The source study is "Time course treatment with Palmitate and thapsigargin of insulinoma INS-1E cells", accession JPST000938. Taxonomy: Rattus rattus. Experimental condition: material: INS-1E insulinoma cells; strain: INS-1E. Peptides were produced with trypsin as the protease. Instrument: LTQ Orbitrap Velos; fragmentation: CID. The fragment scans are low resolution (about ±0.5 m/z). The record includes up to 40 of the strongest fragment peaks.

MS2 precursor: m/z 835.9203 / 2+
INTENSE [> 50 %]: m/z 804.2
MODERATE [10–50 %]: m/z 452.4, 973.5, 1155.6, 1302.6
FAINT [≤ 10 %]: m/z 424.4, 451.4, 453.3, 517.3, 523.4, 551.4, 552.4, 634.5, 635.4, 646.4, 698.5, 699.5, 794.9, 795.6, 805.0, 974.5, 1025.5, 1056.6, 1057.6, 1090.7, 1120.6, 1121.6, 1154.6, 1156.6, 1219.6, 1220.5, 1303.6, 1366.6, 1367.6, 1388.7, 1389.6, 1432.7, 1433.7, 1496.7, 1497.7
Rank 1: [iTRAQ8plex]-FVM[Oxidation]PTEENIDR
Conf.: 99%
Other contenders: -
PTMs: an iTRAQ 8-plex tag on the N-terminus and oxidation on M3; Chemical formula: C65[13C]7H115N18[15N]O24S; Error: -1.7 ppm; Matched intensity: 32%; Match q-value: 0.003; Precursor neutral mass: 1669.826 Da; Peptide ends: one end was not made by the enzyme; Order not fixed by the main ion series: P4-E6, N8-D10
Assigned peaks: 973.5 -> y8 | 452.4 -> b1 | 551.4 -> b2 | 974.5 -> y8 13C | 1219.6 -> y10 | 1120.6 -> y9 | 698.5 -> b3 | 646.4 -> y5 | 517.3 -> y4 | 424.4 -> a1 | 1220.5 -> y10 13C | 1496.7 -> b10 | 523.4 -> a2 | 1121.6 -> y9 13C | 1497.7 -> b10 13C | 1154.6 -> b7 | 552.4 -> b2 13C | 1025.5 -> b6 | 453.3 -> b1 13C | 699.5 -> b3 13C